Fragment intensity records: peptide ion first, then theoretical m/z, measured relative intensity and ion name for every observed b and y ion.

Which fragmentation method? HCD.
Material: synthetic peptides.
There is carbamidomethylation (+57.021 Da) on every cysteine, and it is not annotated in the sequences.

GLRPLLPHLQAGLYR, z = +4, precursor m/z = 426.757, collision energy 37
(171.113) 9 (b2)
(175.119) 41 (y1)
(325.721) 7 (b6²⁺)
(327.214) 36 (b3)
(338.182) 68 (y2)
(374.247) 13 (b7²⁺)
(424.267) 9 (b4)
(442.777) 31 (b8²⁺)
(451.266) 28 (y3)
(479.267) 19 (y8²⁺)
(499.319) 6 (b9²⁺)
(508.288) 34 (y4)
(527.793) 10 (y9²⁺)
(537.351) 100 (b5)
(563.348) 9 (b10²⁺)
(579.325) 21 (y5)
(650.435) 52 (b6)
(707.383) 35 (y6)
(747.488) 3 (b7)
(820.468) 47 (y7)
(884.547) 8 (b8)
(957.526) 7 (y8)

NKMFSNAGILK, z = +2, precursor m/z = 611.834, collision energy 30
(147.113) 17 (y1)
(260.197) 24 (y2)
(373.281) 3 (y3)
(374.186) 22 (b3)
(397.187) 1 (b7²⁺)
(425.697) 2 (b8²⁺)
(430.302) 7 (y4)
(482.239) 1 (b9²⁺)
(501.340) 6 (y5)
(521.254) 15 (b4)
(554.813) 24 (y10²⁺)
(608.286) 3 (b5)
(615.382) 6 (y6)
(702.414) 32 (y7)
(722.329) 2 (b6)
(793.366) 3 (b7)
(849.483) 100 (y8)
(963.472) 14 (b9)
(980.523) 30 (y9)
(1076.556) 5 (b10)
(1108.618) 2 (y10)

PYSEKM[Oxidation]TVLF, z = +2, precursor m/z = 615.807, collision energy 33
(166.086) 89 (y1)
(261.123) 81 (b2)
(279.170) 100 (y2)
(348.155) 38 (b3)
(376.668) 4 (b6²⁺)
(427.192) 38 (b7²⁺)
(476.726) 29 (b8²⁺)
(477.198) 27 (b4)
(533.268) 7 (b9²⁺)
(605.293) 46 (b5)
(752.328) 17 (b6)
(754.417) 6 (y6)
(853.376) 38 (b7)
(883.459) 3 (y7)
(952.444) 63 (b8)
(970.491) 29 (y8)
(1065.529) 13 (b9)
(1133.555) 9 (y9)

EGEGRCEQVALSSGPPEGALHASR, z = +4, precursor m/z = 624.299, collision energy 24
(187.071) 1 (b2)
(262.151) 2 (y2)
(333.188) 3 (y3)
(345.517) 3 (y10³⁺)
(409.659) 1 (b7²⁺)
(422.546) 2 (y13³⁺)
(460.241) 4 (y14³⁺)
(469.246) 4 (y9²⁺)
(470.247) 6 (y4)
(473.688) 17 (b8²⁺)
(517.773) 55 (y10²⁺)
(523.222) 25 (b9²⁺)
(546.283) 48 (y11²⁺)
(558.741) 48 (b10²⁺)
(583.331) 2 (y5)
(589.799) 48 (y12²⁺)
(615.283) 32 (b11²⁺)
(633.315) 100 (y13²⁺)
(658.799) 10 (b12²⁺)
(689.857) 50 (y14²⁺)
(702.315) 2 (b13²⁺)
(711.390) 7 (y7)
(725.376) 28 (y15²⁺)
(727.027) 2 (y21³⁺)
(774.910) 5 (y16²⁺)
(818.310) 2 (b7)
(840.432) 1 (y8)
(937.485) 9 (y9)
(946.368) 5 (b8)
(1034.538) 2 (y10)
(1045.437) 4 (b9)
(1116.474) 6 (b10)
(1229.558) 1 (b11)

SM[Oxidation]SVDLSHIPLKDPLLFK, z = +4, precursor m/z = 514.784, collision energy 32
(147.113) 34 (y1)
(235.075) 43 (b2)
(294.181) 39 (y2)
(309.205) 43 (y5²⁺)
(322.107) 10 (b3)
(357.558) 4 (y9³⁺)
(366.718) 6 (y6²⁺)
(407.265) 23 (y3)
(430.766) 3 (y7²⁺)
(437.192) 11 (b8²⁺)
(440.939) 3 (y11³⁺)
(469.950) 3 (y12³⁺)
(507.645) 4 (y13³⁺)
(520.349) 15 (y4)
(535.834) 47 (y9²⁺)
(536.202) 5 (b5)
(545.987) 11 (y14³⁺)
(579.010) 10 (y15³⁺)
(592.376) 8 (y10²⁺)
(608.021) 14 (y16³⁺)
(617.402) 100 (y5)
(660.906) 5 (y11²⁺)
(704.422) 20 (y12²⁺)
(732.429) 24 (y6)
(760.964) 9 (y13²⁺)
(818.477) 45 (y14²⁺)
(860.524) 16 (y7)
(986.461) 4 (b9)
(1070.661) 47 (y9)
(1183.745) 4 (y10)

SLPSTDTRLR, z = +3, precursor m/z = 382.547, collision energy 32
(175.119) 11 (y1)
(201.123) 9 (b2)
(273.180) 78 (y4²⁺)
(288.203) 3 (y2)
(330.693) 2 (y5²⁺)
(381.217) 9 (y6²⁺)
(424.733) 54 (y7²⁺)
(429.719) 4 (b8²⁺)
(473.259) 100 (y8²⁺)
(545.352) 6 (y4)
(761.426) 2 (y6)
(848.458) 4 (y7)

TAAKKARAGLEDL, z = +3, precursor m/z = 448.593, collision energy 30
(132.102) 35 (y1)
(173.092) 23 (b2)
(244.129) 5 (b3)
(247.129) 18 (y2)
(364.232) 3 (b7²⁺)
(372.224) 1 (b4)
(399.751) 7 (b8²⁺)
(428.262) 4 (b9²⁺)
(484.804) 20 (b10²⁺)
(500.319) 1 (b5)
(549.325) 35 (b11²⁺)
(571.356) 3 (b6)
(586.343) 4 (y11²⁺)
(606.838) 100 (b12²⁺)
(621.862) 2 (y12²⁺)
(727.457) 3 (b7)
(798.494) 2 (b8)

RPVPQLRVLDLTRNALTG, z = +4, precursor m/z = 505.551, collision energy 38
(177.087) 53 (y2)
(254.161) 6 (b2)
(353.230) 14 (b3)
(424.267) 12 (b7²⁺)
(515.651) 37 (b13³⁺)
(530.343) 8 (b9²⁺)
(553.665) 95 (b14³⁺)
(556.325) 4 (y15³⁺)
(577.344) 100 (b15³⁺)
(578.341) 13 (b5)
(587.856) 88 (b10²⁺)
(615.039) 35 (b16³⁺)
(644.398) 9 (b11²⁺)
(648.722) 5 (b17³⁺)
(694.922) 9 (b12²⁺)
(829.994) 21 (b14²⁺)
(865.513) 5 (b15²⁺)

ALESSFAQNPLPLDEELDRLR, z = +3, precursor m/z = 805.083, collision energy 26
(175.119) 3 (y1)
(185.128) 62 (b2)
(314.171) 20 (b3)
(401.203) 8 (b4)
(444.304) 8 (y3)
(465.754) 3 (y7²⁺)
(488.235) 5 (b5)
(628.336) 15 (y10²⁺)
(635.304) 5 (b6)
(684.878) 3 (y11²⁺)
(706.341) 4 (b7)
(733.404) 74 (y12²⁺)
(790.426) 52 (y13²⁺)
(834.399) 3 (b8)
(854.455) 45 (y14²⁺)
(889.973) 100 (y15²⁺)
(930.500) 7 (y7)
(948.442) 3 (b9)
(963.508) 68 (y16²⁺)
(1007.024) 47 (y17²⁺)
(1050.540) 70 (y18²⁺)
(1115.061) 39 (y19²⁺)
(1255.664) 1 (y10)

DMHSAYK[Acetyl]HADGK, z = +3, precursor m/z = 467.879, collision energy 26
(147.113) 12 (y1)
(204.134) 94 (y2)
(247.075) 6 (b2)
(264.132) 18 (y5²⁺)
(319.161) 12 (y3)
(349.185) 8 (y6²⁺)
(384.134) 37 (b3)
(390.198) 35 (y4)
(430.717) 16 (y7²⁺)
(466.235) 12 (y8²⁺)
(471.166) 9 (b4)
(506.719) 22 (b8²⁺)
(509.751) 71 (y9²⁺)
(527.257) 41 (y5)
(542.237) 13 (b9²⁺)
(578.281) 82 (y10²⁺)
(599.751) 100 (b10²⁺)
(628.262) 13 (b11²⁺)
(697.363) 9 (y6)
(705.266) 13 (b6)
(860.426) 3 (y7)
(875.372) 11 (b7)
(931.463) 7 (y8)
(1018.495) 5 (y9)